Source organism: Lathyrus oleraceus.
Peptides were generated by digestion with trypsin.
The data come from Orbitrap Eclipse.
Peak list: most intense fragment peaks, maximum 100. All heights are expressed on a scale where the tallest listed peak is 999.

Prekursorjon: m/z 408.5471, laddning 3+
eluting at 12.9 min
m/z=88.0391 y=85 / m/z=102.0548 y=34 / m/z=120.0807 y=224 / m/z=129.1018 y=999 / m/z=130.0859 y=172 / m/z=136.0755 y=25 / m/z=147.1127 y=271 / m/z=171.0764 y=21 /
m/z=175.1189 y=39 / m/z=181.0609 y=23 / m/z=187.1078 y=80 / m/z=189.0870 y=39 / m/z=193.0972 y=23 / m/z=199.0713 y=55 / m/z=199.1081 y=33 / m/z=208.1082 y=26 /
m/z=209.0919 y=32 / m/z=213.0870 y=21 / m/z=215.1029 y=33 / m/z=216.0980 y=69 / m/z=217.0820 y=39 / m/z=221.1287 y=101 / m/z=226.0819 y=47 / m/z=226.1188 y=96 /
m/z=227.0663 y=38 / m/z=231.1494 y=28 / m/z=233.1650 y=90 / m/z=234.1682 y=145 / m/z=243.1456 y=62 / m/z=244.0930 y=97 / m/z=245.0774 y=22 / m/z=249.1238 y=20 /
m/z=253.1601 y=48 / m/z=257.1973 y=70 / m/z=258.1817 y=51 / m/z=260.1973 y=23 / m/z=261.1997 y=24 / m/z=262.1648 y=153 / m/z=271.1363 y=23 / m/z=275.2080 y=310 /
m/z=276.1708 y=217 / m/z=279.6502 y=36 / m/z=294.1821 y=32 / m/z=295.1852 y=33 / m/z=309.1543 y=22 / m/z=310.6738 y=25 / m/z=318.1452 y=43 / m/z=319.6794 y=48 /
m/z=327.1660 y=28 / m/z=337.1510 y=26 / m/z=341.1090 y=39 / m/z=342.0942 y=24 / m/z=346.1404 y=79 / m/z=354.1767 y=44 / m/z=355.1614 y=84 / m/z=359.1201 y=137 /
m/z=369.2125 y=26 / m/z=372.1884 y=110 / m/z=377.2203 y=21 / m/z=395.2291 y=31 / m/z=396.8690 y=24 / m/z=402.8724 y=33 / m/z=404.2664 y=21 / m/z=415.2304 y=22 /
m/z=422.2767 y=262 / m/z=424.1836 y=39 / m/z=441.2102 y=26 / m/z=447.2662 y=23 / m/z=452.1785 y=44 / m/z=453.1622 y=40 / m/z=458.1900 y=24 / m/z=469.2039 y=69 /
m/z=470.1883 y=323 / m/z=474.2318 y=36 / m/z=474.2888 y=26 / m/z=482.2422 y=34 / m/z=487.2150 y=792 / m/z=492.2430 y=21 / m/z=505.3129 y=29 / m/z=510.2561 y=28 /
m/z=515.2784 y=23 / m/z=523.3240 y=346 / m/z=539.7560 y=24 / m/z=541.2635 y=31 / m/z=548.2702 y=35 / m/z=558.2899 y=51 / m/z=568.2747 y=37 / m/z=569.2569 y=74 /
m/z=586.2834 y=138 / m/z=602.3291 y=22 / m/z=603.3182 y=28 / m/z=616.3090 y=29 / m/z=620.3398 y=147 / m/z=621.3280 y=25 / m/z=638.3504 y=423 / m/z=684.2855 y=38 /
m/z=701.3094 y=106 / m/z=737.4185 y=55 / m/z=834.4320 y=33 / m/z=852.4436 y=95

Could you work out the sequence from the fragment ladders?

The precursor at m/z 408.5471, charge 3+, has a neutral mass of 1222.619 Da.

y ions in order from the C-terminus, measured from water plus a proton (19.018):
y1 147.1127: +128.0949 = K
y2 275.2080: +128.0953 = K
y3 422.2767: +147.0687 = F
y4 523.3240: +101.0473 = T
y5 638.3504: +115.0264 = D
y6 737.4185: +99.0681 = V
y7 852.4436: +115.0251 = D
Gap from the last y ion to MH+: 371.18 = residues not identified by this step

Start at 1.007 (a proton) and follow the b series from the N-terminus:
b2 243.1456: +242.1383 = a gap, perhaps E + L/I, or K + N
b3 372.1884: +129.0428 = E
b4 487.2150: +115.0266 = D
b5 586.2834: +99.0684 = V
b6 701.3094: +115.0260 = D

Sequence with mass gaps: <242.1383>EDVDTFKK.

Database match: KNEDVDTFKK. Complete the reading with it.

242.1383: KN, 242.138 by calculation
Its calculated mass is 1222.619 Da, and the precursor gives 1222.619.

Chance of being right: 99%
Explained peaks: Imm-D at 88.0391, Imm-E at 102.0548, Imm-F at 120.0807, y1-H2O at 129.1018, y1-NH3 at 130.0859, y1 at 147.1127, int. DV-CO at 187.1078, int. DT-CO at 189.0870, int. DT-H2O at 199.0713, int. DV at 215.1029, int. NE-CO at 216.0980, int. DT at 217.0820, int. TF-CO at 221.1287, int. NE-H2O at 226.0819, b2-NH3 at 226.1188, int. ED-H2O at 227.0663, b2 at 243.1456, int. NE at 244.0930, int. ED at 245.0774, int. TF at 249.1238, y4-H2O^2 at 253.1601, y2-H2O at 257.1973, y2-NH3 at 258.1817, y4^2 at 262.1648, y2 at 275.2080, int. FK at 276.1708, y5-H2O^2 at 310.6738, y5^2 at 319.6794, int. NED-H2O at 341.1090, b3-H2O at 354.1767, b3-NH3 at 355.1614, int. NED at 359.1201, y6^2 at 369.2125, b3 at 372.1884, int. TFK at 377.2203, p-NH3^3 at 402.8724, y3-H2O at 404.2664, y3 at 422.2767, int. NEDV at 458.1900, b4-H2O at 469.2039, b4-NH3 at 470.1883, y8-H2O^2 at 482.2422, b4 at 487.2150, int. DTFK at 492.2430, y4-H2O at 505.3129, y4 at 523.3240, y9-NH3^2 at 539.7560, y9^2 at 548.2702, a5 at 558.2899, b5-H2O at 568.2747, b5-NH3 at 569.2569, b5 at 586.2834, y5-H2O at 620.3398, y5-NH3 at 621.3280, y5 at 638.3504, b6-NH3 at 684.2855, b6 at 701.3094, y6 at 737.4185, y7-H2O at 834.4320, y7 at 852.4436